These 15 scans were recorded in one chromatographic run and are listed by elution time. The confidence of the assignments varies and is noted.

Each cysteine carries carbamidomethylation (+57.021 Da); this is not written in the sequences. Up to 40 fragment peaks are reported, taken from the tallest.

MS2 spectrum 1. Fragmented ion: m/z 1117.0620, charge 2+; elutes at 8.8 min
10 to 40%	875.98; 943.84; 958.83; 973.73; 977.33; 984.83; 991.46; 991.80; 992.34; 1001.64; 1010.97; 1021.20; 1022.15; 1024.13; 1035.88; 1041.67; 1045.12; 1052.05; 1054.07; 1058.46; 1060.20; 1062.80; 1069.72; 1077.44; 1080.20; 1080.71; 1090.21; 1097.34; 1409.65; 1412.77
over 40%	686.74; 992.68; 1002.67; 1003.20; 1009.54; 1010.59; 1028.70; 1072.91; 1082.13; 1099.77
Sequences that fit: not identified

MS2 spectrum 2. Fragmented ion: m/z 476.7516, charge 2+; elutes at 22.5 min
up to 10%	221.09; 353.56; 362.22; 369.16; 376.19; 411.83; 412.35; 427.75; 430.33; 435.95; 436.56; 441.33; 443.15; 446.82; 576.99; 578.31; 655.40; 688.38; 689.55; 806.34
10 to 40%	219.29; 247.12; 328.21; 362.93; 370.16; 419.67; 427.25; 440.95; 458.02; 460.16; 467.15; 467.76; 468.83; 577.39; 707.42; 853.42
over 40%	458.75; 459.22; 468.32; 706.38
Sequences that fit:
- VFEMNGKK - 80%
- anything else - 20%
Peak identities:
mz,ion
577.39,y5
706.38,y6
853.42,y7
427.25,y7++
247.12,b2
376.19,b3
806.34,b7
688.38,y6-H2O
219.29,a2
467.76,parent-H2O++
578.31,y5 isotope
707.42,y6 isotope

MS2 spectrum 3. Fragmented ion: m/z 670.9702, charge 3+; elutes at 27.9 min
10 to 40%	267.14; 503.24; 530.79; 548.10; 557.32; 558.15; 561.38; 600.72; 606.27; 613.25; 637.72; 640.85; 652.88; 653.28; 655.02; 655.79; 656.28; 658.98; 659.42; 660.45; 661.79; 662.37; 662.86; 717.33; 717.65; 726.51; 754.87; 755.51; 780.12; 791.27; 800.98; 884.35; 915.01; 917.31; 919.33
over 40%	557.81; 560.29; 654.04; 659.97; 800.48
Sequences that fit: no confident match

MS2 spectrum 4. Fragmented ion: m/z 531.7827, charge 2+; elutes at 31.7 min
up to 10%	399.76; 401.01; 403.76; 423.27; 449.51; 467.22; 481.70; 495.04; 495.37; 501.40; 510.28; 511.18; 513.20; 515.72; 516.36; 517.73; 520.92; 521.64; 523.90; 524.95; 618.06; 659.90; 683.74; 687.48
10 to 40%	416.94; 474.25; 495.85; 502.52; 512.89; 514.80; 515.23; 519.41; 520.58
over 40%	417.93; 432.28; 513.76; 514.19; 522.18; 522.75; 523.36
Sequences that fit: no peptide assigned

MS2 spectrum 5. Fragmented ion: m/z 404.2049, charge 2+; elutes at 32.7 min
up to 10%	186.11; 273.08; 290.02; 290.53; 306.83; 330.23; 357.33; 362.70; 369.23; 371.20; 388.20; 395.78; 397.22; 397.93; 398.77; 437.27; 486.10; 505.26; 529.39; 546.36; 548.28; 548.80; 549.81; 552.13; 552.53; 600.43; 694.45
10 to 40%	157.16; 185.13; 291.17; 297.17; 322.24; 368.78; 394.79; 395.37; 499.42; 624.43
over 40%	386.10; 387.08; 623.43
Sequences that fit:
- LAADDFR - 85%
- anything else - 15%
Elemental formula: C35H54N10O12
Monoisotopic mass: 806.3923 Da
Matched intensity: 34%
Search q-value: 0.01
Peak identities:
mz,ion
322.24,y2
437.27,y3
552.13,y4
623.43,y5
694.45,y6
185.13,b2
371.20,b4
486.10,b5
157.16,a2 or y1-H2O
395.37,parent-H2O++
624.43,y5 isotope

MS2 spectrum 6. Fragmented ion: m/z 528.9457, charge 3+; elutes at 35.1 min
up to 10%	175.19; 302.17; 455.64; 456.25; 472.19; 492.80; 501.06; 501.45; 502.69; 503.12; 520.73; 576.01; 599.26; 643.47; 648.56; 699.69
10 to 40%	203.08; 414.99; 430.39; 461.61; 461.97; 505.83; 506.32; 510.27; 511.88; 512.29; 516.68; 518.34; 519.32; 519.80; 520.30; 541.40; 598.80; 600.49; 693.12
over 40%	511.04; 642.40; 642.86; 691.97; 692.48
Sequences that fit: not identified

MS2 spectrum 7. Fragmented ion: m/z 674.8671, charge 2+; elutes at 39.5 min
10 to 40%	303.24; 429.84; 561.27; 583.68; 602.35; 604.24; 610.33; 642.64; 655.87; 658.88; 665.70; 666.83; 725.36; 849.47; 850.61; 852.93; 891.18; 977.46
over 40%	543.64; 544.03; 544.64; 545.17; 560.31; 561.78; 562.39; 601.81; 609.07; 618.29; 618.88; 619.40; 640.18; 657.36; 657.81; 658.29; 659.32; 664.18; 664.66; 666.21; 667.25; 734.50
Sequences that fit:
- ENETAFLIKQR - 50%
- anything else - 50%
Peak identities:
mz,ion
303.24,y2
657.36,y5
610.33,y10++
666.21,parent-H2O++

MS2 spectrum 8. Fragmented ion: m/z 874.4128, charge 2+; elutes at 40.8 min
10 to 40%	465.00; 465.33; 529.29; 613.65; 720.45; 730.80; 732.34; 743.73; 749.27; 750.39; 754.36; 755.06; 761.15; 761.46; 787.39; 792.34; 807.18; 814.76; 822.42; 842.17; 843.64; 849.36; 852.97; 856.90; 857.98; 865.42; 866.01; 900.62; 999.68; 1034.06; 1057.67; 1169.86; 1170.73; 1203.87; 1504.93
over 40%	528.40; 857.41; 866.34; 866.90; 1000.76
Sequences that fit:
- YDDNAAVVIDQEGNPK - 75%
- anything else - 25%
Peak identities:
mz,ion
787.39,y7
900.62,y8
999.68,y9
1169.86,y11
749.27,b7
1504.93,b14
732.34,b7-NH3
865.42,parent-H2O++
866.34,parent-NH3++

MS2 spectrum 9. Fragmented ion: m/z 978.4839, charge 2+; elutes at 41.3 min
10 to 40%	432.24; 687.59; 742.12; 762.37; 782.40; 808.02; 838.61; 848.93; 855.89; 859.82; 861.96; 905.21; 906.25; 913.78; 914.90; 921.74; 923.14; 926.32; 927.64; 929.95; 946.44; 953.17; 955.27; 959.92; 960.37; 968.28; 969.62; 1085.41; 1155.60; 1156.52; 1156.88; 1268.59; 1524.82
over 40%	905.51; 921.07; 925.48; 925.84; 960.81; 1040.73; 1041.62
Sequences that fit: unidentified

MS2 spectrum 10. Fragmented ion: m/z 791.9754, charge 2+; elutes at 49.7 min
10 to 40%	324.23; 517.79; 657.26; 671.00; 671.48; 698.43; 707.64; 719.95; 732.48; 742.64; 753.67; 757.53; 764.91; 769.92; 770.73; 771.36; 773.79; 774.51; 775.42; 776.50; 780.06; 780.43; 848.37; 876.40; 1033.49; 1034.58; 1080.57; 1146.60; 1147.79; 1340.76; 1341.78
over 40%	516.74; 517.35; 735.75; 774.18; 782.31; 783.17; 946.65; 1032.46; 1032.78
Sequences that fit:
- LPLITVVDTKDQLK - 90%
Elemental formula: C72H127N17O22
Monoisotopic mass: 1581.9342 Da
Matched intensity: 22%
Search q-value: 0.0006
Peak identities:
mz,ion
732.48,y6
946.65,y8
1146.60,y10
735.75,y13++
324.23,b3
1080.57,b10
783.17,parent-H2O++
1147.79,y10 isotope

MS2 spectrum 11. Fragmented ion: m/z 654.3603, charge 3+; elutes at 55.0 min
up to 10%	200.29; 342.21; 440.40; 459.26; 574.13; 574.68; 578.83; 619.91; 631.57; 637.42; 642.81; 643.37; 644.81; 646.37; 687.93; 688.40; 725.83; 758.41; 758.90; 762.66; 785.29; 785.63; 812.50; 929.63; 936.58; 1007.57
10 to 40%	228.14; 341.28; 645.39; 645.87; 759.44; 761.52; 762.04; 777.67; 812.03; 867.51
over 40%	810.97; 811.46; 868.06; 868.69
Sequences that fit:
- NLIVFNLQNPQTEFKR - 90%
Elemental formula: C89H141N25O25
Monoisotopic mass: 1960.0530 Da
Matched intensity: 28%
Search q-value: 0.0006
Peak identities:
mz,ion
574.68,y9++
687.93,y11++
761.52,y12++
810.97,y13++
867.51,y14++
578.83,y14+++
228.14,b2
341.28,b3
440.40,b4
200.29,a2

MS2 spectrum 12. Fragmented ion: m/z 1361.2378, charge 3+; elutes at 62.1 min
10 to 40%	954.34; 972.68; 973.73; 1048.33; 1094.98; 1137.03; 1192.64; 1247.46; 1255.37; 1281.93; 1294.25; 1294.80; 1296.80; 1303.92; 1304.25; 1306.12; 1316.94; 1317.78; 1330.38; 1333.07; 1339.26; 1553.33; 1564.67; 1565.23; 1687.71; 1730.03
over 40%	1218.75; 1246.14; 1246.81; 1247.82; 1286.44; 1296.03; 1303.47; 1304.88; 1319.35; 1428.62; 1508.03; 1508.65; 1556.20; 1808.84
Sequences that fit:
- GFDFGSDDILCSYDDYTNQDSSNGPHSDPAIAASNSNK - 60%
- anything else - 40%
Peak identities:
mz,ion
972.68,y10
1303.47,y25++
1508.03,y28++
1564.67,y29++
954.34,b9
1294.25,y25-H2O++

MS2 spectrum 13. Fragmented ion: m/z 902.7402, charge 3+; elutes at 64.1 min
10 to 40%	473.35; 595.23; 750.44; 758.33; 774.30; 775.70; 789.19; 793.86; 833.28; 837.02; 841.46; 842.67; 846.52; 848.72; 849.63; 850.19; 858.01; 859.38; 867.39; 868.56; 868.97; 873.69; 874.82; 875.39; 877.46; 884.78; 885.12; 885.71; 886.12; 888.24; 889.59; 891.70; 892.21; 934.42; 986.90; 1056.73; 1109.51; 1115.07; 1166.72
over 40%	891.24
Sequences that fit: not identified

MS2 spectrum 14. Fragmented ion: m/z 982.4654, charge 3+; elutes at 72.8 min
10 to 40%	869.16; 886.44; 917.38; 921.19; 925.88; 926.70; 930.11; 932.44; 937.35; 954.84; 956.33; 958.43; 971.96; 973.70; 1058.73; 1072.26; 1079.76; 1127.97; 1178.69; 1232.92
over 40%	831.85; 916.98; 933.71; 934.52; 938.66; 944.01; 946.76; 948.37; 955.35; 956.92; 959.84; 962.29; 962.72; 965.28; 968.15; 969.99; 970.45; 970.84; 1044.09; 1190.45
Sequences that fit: no reliable match

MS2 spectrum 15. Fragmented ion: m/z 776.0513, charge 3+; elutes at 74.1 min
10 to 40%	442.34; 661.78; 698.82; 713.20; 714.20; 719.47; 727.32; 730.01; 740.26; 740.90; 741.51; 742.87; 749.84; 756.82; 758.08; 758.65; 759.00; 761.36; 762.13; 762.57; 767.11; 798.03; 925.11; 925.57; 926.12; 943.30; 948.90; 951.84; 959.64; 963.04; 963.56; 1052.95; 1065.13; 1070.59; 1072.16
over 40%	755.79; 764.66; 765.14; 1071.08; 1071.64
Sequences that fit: not identified

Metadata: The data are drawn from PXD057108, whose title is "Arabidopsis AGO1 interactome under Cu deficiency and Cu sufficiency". Taxonomy: Arabidopsis thaliana. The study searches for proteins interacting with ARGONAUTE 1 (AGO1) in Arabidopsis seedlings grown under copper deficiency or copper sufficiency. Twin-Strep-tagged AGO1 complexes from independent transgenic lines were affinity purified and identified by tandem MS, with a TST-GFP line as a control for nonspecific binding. Experimental condition: strain: Col-0; material: seedlings; time: 12 days growth; extract: Strep-Tactin affinity purification of TST-AGO1 complexes. Digest: trypsin. Instrument = Orbitrap Fusion; fragmentation = CID. Fragment m/z values are accurate only to about 0.5.